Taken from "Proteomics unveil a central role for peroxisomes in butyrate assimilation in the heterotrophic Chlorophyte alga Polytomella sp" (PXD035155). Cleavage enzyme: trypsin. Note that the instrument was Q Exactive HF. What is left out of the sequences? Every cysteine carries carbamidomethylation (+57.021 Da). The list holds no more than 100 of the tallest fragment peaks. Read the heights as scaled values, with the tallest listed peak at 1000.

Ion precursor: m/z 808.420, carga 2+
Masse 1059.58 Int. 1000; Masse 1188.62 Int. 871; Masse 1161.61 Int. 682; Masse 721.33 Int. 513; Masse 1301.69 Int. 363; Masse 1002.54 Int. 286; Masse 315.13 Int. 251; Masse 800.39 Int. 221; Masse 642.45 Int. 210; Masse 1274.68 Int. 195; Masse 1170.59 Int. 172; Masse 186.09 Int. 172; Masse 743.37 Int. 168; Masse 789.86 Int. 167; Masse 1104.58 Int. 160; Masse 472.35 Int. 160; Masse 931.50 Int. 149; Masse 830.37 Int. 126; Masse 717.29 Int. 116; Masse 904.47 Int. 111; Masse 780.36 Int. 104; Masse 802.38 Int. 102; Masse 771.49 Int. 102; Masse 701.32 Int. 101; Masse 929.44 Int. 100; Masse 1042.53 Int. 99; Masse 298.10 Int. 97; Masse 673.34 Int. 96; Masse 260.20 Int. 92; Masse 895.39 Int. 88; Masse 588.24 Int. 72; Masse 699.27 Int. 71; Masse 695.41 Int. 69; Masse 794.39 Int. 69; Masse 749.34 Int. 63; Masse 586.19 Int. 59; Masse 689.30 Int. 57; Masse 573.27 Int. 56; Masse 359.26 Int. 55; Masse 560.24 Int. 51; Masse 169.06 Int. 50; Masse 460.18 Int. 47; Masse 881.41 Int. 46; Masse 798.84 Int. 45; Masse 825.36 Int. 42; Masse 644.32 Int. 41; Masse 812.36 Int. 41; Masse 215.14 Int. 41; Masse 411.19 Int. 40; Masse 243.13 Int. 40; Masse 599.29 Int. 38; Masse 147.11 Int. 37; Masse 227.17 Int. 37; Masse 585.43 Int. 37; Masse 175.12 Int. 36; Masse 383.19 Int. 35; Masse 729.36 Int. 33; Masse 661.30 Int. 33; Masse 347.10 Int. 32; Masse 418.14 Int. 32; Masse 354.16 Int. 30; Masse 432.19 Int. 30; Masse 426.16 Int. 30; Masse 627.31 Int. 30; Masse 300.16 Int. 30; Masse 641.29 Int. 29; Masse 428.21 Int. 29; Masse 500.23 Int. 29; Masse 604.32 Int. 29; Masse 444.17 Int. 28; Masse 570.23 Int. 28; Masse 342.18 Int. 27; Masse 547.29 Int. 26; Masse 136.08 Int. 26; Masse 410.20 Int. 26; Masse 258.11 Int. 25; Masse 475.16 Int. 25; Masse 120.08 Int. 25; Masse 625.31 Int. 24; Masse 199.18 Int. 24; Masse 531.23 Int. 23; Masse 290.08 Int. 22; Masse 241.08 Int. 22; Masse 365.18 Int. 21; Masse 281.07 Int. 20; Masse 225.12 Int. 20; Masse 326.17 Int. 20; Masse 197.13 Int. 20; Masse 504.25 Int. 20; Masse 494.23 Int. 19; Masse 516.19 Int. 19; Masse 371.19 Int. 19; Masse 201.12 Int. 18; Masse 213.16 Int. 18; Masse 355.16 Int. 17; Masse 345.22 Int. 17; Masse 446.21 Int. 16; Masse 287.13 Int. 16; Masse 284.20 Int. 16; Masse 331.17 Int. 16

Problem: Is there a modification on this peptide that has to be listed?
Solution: No, nothing to report.

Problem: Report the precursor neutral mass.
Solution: Neutral mass = 2 × (m/z − 1.00728) = 1614.825 Da.

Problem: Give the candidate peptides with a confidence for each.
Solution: GQELEGACEGILVIK (confidence 99%)

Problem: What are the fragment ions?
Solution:
y1: 147.11
b2-17: 169.06
b2: 186.09
int(EGA): 258.11
y2: 260.20
int(GIL): 284.20
a3: 287.13
b3-17: 298.10
int(LEG): 300.16
b3: 315.13
int(CEG): 347.10
y3: 359.26
int(QEL): 371.19
b4-18: 410.20
b4-17: 411.19
int(EGAC): 418.14
b4: 428.21
int(CEGI): 460.18
y4: 472.35
y5: 585.43
y6: 642.45
y7: 771.49
y10: 1059.58
y11: 1188.62

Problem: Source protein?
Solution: acetate--CoA ligase (PPAR00522_LOCUS4454, A0A7S0USI9, Polytomella parva), residues 481 to 495; number of other genes with the same peptide: 2.

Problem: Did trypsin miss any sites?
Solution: Count: 0.

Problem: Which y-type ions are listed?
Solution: y1, y2, y3, y4, y5, y6, y7, y10 and y11.